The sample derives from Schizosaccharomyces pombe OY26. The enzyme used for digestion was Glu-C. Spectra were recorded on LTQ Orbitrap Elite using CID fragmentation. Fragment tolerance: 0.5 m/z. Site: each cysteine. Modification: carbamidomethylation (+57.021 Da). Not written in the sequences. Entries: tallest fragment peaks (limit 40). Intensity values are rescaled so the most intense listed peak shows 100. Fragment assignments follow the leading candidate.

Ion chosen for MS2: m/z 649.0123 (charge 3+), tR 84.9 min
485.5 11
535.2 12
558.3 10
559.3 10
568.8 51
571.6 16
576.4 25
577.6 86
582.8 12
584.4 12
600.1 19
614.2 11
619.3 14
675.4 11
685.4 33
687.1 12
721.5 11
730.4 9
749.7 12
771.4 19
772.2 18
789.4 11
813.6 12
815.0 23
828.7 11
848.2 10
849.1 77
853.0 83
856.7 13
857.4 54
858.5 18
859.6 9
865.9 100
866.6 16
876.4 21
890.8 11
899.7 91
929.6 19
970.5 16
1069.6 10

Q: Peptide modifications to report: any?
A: No modification to report.

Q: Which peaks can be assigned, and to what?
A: {"b10 2+": 535.2, "y5-H2O": 558.3, "y5": 576.4, "b6": 614.2, "y6": 675.4, "b13 2+": 685.4, "y13 2+": 730.4, "b14 2+": 749.7, "y7": 789.4, "b15 2+": 813.6, "b16 2+": 849.1, "b8": 857.4, "b8 isotope": 858.5, "y16 2+": 865.9, "y8": 876.4, "b17 2+": 899.7, "b9": 970.5, "b10": 1069.6}

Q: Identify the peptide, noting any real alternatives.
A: TLGDVKDQLVSNVQKATE
Confidence: 99%

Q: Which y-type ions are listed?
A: y5, y6, y7, y8, y13 and y16.

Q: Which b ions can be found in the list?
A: b6, b8, b9, b10, b13, b14, b15, b16 and b17.